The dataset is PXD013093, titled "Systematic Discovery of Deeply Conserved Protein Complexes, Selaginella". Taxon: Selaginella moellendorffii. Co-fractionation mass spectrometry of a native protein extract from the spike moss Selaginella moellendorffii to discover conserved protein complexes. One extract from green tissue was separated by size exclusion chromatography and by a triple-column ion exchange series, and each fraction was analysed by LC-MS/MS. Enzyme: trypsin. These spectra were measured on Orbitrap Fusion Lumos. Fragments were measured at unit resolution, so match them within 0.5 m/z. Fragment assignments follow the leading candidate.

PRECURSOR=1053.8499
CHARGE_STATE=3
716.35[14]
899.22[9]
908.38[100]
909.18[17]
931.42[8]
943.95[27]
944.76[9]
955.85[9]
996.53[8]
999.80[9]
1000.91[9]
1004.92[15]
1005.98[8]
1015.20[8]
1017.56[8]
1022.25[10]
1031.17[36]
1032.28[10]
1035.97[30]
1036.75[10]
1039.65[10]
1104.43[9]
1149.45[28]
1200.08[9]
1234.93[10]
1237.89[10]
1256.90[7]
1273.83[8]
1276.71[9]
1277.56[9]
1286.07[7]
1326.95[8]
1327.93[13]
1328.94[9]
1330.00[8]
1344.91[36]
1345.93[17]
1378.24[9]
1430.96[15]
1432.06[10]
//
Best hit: unknown
Measured neutral mass: 3158.528 Da